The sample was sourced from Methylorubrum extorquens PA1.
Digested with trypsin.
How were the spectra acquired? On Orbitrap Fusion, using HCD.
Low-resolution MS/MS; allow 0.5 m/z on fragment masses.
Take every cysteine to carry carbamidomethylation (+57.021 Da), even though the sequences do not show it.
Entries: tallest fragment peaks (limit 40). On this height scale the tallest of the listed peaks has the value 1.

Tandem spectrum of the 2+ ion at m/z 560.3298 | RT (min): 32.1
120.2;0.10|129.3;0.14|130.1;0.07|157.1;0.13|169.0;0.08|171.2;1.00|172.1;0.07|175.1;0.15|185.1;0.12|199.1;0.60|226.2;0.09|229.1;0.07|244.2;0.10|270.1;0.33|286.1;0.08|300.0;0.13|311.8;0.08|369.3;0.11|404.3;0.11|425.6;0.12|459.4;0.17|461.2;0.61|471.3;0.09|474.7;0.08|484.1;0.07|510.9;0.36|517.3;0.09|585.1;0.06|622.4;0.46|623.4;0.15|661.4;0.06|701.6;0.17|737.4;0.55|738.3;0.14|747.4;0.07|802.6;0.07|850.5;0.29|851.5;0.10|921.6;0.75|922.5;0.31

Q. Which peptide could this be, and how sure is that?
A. VVAIDYGVKR
Reliability: 99%

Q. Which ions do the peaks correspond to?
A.
157.1 → y1-H2O
171.2 → a2
175.1 → y1
199.1 → b2
270.1 → b3
286.1 → y2-NH3
311.8 → y5++
369.3 → y6++
425.6 → y7++
459.4 → y4
461.2 → y8++
510.9 → y9++
622.4 → y5
623.4 → y5 isotope
661.4 → b6
737.4 → y6
738.3 → y6 isotope
850.5 → y7
851.5 → y7 isotope
921.6 → y8
922.5 → y8 isotope

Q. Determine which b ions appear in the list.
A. b2, b3 and b6.

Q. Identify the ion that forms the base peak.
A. The signal at m/z 171.2 corresponds to a2, namely the first 2 residues (VV), charge 1+, minus CO.

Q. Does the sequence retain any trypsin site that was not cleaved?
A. 1 skipped, after K9.